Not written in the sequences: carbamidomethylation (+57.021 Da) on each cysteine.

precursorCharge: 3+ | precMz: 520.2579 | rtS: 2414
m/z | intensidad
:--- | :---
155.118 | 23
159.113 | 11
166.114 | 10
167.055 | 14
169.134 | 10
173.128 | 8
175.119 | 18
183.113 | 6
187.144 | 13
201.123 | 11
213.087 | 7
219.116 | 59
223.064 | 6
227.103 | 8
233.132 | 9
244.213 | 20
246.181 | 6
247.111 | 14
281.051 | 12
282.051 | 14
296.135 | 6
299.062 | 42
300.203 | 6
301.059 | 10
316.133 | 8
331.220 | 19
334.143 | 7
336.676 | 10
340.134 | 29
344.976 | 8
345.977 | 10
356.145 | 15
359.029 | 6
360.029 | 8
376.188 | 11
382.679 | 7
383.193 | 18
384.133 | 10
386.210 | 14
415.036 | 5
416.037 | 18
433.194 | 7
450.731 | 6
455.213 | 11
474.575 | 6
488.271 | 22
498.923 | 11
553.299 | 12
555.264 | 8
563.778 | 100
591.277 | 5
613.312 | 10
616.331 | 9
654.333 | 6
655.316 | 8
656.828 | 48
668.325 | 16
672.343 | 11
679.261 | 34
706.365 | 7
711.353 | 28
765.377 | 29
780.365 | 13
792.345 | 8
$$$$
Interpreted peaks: 175.119 is y1 +R; 331.220 is y2 +R; 166.114 is y2++; 672.343 is y5 +PED; 336.676 is y5++; 386.210 is y6++ +V; 450.731 is y7++ +E; 563.778 is y9++ +PE; 613.312 is y10++ +V; 656.828 is y11++ +S; 706.365 is y12++ +V; 247.111 is b2 +M[Oxidation]V; 334.143 is b3 +S; 654.333 is y5-H2O; 655.316 is y5-NH3; 555.264 is y9-NH3++; 183.113 is b2-CH4SO; 316.133 is b3-H2O; 219.116 is a2; 498.923 is prec-CH4SO+++; 356.145 is internal-PEE; 455.213 is internal-VPEE
Proposed sequence: M[Oxidation]VSVPEEVPEDRR
ID confidence: firm
Also possible: none found
Modifications: oxidation on M1; Elemental formula: C64H107N19O24S; Monoisotopic mass: 1557.7457 Da; Precursor mass error: +3.9 ppm; Intensity explained: 42%; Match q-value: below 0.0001; Source protein: PIWI, putative (EHI_125650, C4LVV2); Residues: 95-107; Organism: Entamoeba histolytica; Neutral mass: 1557.752 Da; Order not fixed by the main ion series: P5-E6, P9-D11

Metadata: Species sampled: Entamoeba histolytica HM-1:IMSS. Conditions of this sample: strain: HM-1:IMSS; material: trophozoites; genotype: empty vector (pEhEx-HA mock); treatment: DSP crosslinking; medium: BIS medium; extract: anti-HA co-immunoprecipitation eluate. Proteolysis: trypsin. Data acquired on Orbitrap Fusion Lumos.